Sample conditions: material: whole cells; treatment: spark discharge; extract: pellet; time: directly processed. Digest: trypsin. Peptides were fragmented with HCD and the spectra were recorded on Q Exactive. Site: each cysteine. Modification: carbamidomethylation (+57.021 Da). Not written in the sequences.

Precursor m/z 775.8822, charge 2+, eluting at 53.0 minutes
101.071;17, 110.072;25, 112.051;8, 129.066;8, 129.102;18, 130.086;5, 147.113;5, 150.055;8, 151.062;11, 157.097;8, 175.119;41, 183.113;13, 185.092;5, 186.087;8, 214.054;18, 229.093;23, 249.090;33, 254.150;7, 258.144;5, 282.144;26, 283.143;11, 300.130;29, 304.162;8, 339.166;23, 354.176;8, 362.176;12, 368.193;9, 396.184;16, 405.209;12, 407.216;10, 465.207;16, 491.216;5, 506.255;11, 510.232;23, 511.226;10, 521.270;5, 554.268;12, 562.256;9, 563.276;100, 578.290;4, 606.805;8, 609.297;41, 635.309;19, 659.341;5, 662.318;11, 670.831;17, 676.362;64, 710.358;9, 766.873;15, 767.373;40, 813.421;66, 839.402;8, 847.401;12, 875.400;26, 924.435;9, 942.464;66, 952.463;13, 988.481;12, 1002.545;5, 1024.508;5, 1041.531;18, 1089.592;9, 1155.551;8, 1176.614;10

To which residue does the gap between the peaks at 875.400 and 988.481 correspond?
Difference 113.081, in line with leucine or isoleucine (L/I) (residue mass 113.084).

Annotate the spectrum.
y1 175.119; y2 304.162; y3 405.209; y4 506.255; y5 563.276; y6 676.362; y7 813.421; y7²⁺ 407.216; y8 942.464; y9 1041.531; y9²⁺ 521.270; y10²⁺ 578.290; y11²⁺ 606.805; y12²⁺ 635.309; y13²⁺ 670.831; b3 282.144; b4 339.166; b5 396.184; b6 510.232; b7 609.297; b9 875.400; b10 988.481; y6-NH3 659.341; y9-NH3 1024.508; y13-NH3²⁺ 662.318; a2 183.113; a3 254.150; a5 368.193; a9 847.401; precursor-H2O²⁺ 766.873; precursor-NH3²⁺ 767.373; AG internal 129.066; AGG internal 186.087; GGN internal 229.093; AGGN internal 300.130; Q immonium 101.071; H immonium 110.072

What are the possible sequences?
(pyro)-QVAGGNVEHLGTTER (99%)

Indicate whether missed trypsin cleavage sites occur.
None were missed.